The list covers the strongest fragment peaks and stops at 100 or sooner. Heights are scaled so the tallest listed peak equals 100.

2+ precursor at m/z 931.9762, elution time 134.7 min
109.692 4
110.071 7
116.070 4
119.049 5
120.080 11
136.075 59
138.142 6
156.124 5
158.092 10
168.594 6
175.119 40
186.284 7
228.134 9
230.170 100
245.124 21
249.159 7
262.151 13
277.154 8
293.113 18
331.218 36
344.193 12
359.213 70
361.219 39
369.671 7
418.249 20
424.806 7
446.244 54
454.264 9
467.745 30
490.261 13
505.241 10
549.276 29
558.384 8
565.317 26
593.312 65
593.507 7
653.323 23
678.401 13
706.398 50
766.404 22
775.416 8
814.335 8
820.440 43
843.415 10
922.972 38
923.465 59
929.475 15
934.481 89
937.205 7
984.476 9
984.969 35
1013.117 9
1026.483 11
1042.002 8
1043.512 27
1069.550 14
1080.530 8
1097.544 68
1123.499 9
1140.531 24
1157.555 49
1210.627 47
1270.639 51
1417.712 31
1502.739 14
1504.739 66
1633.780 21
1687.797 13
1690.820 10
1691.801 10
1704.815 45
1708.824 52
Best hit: [+229.1629]-ESFLNNYIYEVSR (confident, 99%)
Theoretical neutral mass: 1861.9413 Da
Cleavages seen: 12 of 12
Protein: Albumin domain-containing protein (AFM, A0ABI7XFI2)
Species: Felis catus
Precursor neutral mass: 1861.938 Da
Residues the ladder does not order: none
Fragment matches: 175.119 y1 | 262.151 y2 | 361.219 y3 | 490.261 y4 | 653.323 y5 | 766.404 y6 | 929.475 y7 | 1043.512 y8 | 1157.555 y9 | 1270.639 y10 | 1417.712 y11 | 1504.739 y12 | 359.213 b1 | 446.244 b2 | 593.312 b3 | 706.398 b4 | 820.440 b5 | 934.481 b6 | 1097.544 b7 | 1210.627 b8 | 1502.739 b10 | 158.092 y1-NH3 | 245.124 y2-NH3 | 344.193 y3-NH3 | 1026.483 y8-NH3 | 1140.531 y9-NH3 | 331.218 a1 | 418.249 a2 | 565.317 a3 | 678.401 a4 | 1069.550 a7 | 922.972 parent-H2O++ | 923.465 parent-NH3++ | 228.134 int LN | 249.159 int YI-CO | 277.154 int YI | 293.113 int YE | 505.241 int LNNY | 120.080 F immonium | 136.075 Y immonium | 230.170 tag ion

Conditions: Sample origin: Felis catus. Conditions of this sample: material: kidney medulla. Protein digestion was performed with trypsin. Data acquired on Orbitrap Fusion Lumos.